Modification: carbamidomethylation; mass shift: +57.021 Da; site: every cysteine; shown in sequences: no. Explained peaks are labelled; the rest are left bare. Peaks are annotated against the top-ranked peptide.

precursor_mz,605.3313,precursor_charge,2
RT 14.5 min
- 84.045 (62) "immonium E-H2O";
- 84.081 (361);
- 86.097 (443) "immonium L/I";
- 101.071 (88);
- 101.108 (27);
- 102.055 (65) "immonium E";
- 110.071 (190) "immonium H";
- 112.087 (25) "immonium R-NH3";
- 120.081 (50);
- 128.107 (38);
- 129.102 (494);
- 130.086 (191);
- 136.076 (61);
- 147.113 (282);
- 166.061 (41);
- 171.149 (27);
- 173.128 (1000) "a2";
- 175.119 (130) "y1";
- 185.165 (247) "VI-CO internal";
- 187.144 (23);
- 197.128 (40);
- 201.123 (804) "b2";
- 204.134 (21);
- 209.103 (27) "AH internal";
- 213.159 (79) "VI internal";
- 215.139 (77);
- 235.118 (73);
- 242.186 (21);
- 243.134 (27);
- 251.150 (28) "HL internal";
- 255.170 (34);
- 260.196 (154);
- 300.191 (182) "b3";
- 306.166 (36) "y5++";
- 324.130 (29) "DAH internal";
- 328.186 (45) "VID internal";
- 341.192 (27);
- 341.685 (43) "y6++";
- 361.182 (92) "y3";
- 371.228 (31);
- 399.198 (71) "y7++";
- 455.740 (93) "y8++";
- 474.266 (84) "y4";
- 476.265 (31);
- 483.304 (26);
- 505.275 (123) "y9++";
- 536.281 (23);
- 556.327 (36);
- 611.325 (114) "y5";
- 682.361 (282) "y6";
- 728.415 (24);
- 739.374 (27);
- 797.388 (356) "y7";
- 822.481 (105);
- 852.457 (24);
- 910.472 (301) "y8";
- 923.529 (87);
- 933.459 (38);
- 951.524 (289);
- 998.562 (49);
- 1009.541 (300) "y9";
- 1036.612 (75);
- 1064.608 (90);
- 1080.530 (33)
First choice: TVVIDAHLGER
Certainty: 99%
Calculated mass: 1208.6513 Da
Error: -2.7 ppm
Intensity explained: 63%
Bonds covered: 8 of 10
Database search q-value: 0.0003
Protein match: Iron-sulfur cluster-binding protein (Cthe_1269, A3DEX2)
Position in protein: 84-94
Taxon: Acetivibrio thermocellus
Residues whose order the peaks leave open: T1-V2, G9-E10

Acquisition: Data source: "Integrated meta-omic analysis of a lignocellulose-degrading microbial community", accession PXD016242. Conditions of this sample: organism: SEM1b microbial consortium (Ruminiclostridium thermocellum, Coprothermobacter proteolyticus, Methanothermobacter thermautotrophicus and others); material: cells from culture; medium: spruce cellulose medium; time: 18 h. The digest was prepared with trypsin. Spectra were recorded on Q Exactive using HCD fragmentation.